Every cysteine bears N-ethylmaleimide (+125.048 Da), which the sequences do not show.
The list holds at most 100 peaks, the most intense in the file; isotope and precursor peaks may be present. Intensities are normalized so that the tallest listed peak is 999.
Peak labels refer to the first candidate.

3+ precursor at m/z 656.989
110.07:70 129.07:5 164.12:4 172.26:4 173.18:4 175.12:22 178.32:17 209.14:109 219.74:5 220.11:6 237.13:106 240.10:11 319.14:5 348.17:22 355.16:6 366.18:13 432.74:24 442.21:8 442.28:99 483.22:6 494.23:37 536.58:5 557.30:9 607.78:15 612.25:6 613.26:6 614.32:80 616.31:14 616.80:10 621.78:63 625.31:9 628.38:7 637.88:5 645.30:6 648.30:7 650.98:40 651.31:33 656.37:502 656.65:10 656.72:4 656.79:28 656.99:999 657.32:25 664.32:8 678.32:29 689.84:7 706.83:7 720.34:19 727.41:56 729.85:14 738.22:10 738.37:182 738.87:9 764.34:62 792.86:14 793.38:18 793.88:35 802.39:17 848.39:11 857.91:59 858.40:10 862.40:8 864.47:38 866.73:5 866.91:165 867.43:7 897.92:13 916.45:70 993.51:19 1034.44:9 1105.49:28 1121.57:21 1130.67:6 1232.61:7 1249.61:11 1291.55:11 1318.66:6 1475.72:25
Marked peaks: 175.12 is y1+; 442.28 is y4+; 557.30 is y5+; 614.32 is y6+; 727.41 is y7+; 864.47 is y8+; 432.74 is y8++; 993.51 is y9+; 1121.57 is y10+; 1249.61 is y11+; 625.31 is y11++; 689.84 is y12++; 1475.72 is y13+; 738.37 is y13++; 802.39 is y14++; 866.91 is y15++; 916.45 is y16++; 237.13 is b2+; 366.18 is b3+; 494.23 is b4+; 720.34 is b6+; 848.39 is b7+; 1105.49 is b9+; 621.78 is b10++; 678.32 is b11++; 706.83 is b12++; 764.34 is b13++; 792.86 is b14++; 897.92 is b16++; 1232.61 is y11-NH3+; 616.31 is y11-H2O++; 729.85 is y13-NH3++; 793.38 is y14-H2O++; 793.88 is y14-NH3++; 857.91 is y15-H2O++; 858.40 is y15-NH3++; 348.17 is b3-H2O+; 209.14 is a2+; 650.98 is precursor-H2O+++; 656.99 is precursor+++; 355.16 is internal EQP; 483.22 is internal QPEQ; 110.07 is imm. H; 651.31 is precursor-H2O+++ 13C; 657.32 is precursor+++ 13C; 738.87 is y13++ 13C
Possible peptides:
#1 HVEQPEQQEHLGDGPIR	confident, 99%
Theoretical neutral mass: 1967.9450 Da
Explained intensity: 78%
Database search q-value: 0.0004
Order taken from the database: P15-I16

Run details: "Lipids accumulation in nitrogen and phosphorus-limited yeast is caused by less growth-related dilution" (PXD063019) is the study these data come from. The study's record names Yarrowia lipolytica and Rhodotorula toruloides. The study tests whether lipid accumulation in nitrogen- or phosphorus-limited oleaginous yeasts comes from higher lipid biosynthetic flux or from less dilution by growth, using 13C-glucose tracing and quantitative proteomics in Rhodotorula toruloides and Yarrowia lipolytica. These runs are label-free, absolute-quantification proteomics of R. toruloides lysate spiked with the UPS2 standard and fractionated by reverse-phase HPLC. Sample details: strain: IFO0880; material: cells; method: label-free data-dependent acquisition, Orbitrap Fusion Lumos. Digestion of the proteins employed trypsin. Precursors were fragmented using HCD.